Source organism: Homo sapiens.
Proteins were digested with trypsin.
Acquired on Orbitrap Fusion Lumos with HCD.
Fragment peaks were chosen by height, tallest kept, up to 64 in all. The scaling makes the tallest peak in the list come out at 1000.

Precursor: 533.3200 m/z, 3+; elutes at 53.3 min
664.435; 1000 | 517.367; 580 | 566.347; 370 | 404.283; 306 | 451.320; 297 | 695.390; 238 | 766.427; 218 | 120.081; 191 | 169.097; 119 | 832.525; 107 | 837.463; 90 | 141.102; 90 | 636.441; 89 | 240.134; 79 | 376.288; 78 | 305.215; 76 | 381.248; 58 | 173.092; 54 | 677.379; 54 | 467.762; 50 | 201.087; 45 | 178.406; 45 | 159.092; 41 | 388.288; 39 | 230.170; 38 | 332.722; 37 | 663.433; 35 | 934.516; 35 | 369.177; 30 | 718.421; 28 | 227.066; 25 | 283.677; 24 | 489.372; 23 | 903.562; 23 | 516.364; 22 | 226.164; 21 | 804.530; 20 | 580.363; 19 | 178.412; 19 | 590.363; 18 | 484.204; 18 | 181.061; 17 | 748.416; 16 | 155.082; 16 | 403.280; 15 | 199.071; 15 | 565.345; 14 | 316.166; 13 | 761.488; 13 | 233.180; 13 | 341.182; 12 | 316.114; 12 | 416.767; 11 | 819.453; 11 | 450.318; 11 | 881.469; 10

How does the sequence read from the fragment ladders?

Given a precursor m/z of 533.3200 and a charge of 3+, the neutral mass equals 1596.938 Da.

With water plus a proton (19.018) as the starting point, the y ladder from the C-terminus reads:
y1 451.320: +432.302 = K(+304.21)
y2 566.347: +115.027 = D
y3 695.390: +129.043 = E
y4 766.427: +71.037 = A
y5 837.463: +71.036 = A
y6 934.516: +97.053 = P
The gap from the last y ion to the whole peptide (MH+) is 663.43, which corresponds to an unresolved gap

The b series is read from the N-terminus and starts from a proton (1.007):
b1 404.283: +403.276 = V with the terminal +304.21
b2 517.367: +113.084 = L/I
b3 664.435: +147.068 = F
b4 761.488: +97.053 = P
b5 832.525: +71.037 = A
b6 903.562: +71.037 = A
MH+ minus water minus the last b ion: 676.37 = an unresolved gap

[TMTpro]-VIFPAAEDK[TMTpro] matches; calculated mass 1596.937 Da. These steps cannot tell L from I.

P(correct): 99%
Peaks accounted for: 120.081 is imm(F), 141.102 is int(PA-CO), 169.097 is int(PA), 173.092 is int(AE-CO), 201.087 is int(AE), 226.164 is y1 2+, 240.134 is int(PAA), 283.677 is y2 2+, 305.215 is tag ion, 316.114 is int(AED), 316.166 is int(FPA), 369.177 is int(PAAE), 376.288 is a1, 404.283 is b1, 451.320 is y1, 467.762 is y6 2+, 484.204 is int(PAAED), 489.372 is a2, 517.367 is b2, 566.347 is y2, 636.441 is a3, 664.435 is b3, 677.379 is y3-H2O, 695.390 is y3, 748.416 is y4-H2O, 761.488 is b4, 766.427 is y4, 804.530 is a5, 819.453 is y5-H2O, 832.525 is b5, 837.463 is y5, 903.562 is b6, 934.516 is y6